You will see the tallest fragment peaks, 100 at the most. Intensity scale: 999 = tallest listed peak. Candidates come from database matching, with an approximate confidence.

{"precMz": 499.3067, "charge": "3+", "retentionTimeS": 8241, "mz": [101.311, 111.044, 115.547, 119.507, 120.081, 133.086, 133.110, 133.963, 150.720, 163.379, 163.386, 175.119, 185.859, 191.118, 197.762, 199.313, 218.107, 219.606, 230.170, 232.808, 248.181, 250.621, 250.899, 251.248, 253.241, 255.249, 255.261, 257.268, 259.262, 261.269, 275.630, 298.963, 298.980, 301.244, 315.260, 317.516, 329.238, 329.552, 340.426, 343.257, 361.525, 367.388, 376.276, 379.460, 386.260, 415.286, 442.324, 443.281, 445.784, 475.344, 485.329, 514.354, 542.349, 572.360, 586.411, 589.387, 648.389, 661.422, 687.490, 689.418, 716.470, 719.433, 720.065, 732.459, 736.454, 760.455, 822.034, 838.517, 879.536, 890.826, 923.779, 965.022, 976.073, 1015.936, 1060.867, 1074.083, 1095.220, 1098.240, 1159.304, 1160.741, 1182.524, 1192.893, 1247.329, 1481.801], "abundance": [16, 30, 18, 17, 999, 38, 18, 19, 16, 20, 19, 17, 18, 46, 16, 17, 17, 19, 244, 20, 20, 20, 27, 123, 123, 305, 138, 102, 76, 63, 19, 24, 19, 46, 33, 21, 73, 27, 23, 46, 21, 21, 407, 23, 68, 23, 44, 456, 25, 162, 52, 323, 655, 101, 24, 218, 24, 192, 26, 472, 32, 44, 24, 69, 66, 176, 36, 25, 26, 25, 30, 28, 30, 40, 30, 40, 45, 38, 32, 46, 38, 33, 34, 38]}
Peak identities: y1 +K[+229.1629] 376.276, y2 +V 475.344, y3 +N 589.387, y4 +F 736.454, b1 +[+229.1629]-V 329.238, b2 +G 386.260, b3 +G 443.281, b4 +V 542.349, b5 +F 689.418, b6 +A 760.455, y3-NH3 572.360, y4-NH3 719.433, a1 301.244, a3 415.286, a4 514.354, a5 661.422, a6 732.459, Imm-F 120.081, intact tag 230.170
What it could be:
  [+229.1629]-VGGVFAFNVK[+229.1629] (99%)
Mods: a TMT 6/10/11-plex tag on the N-terminus and a TMT 6/10/11-plex tag on K10
Formula: C66[13C]8H116N14[15N]2O16
Theoretical neutral mass: 1494.8964 Da
Matched intensity: 66%
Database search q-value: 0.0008
Protein's organism: Cyprinodon variegatus
Order not fixed by the main ion series: none

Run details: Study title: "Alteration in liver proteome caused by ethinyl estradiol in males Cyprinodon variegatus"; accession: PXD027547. The biological source of the sample is Cyprinodon variegatus. The study asks how the synthetic estrogen ethinyl estradiol changes the liver proteome of adult male sheepshead minnow. Fish were exposed to 100 ng/L ethinyl estradiol or a DMSO solvent control for 7 days. Five pools per treatment, each of three fish, were labelled in one TMT10-plex set and split into 8 fractions. Conditions of this sample: run type: fraction series; material: liver; sex: male; TMT mix: 5 ethinyl estradiol 100 ng/L pools and 5 solvent control (DMSO) pools; time: 7 days exposure. The enzyme used for digestion was trypsin. The spectra were recorded on LTQ Orbitrap Elite.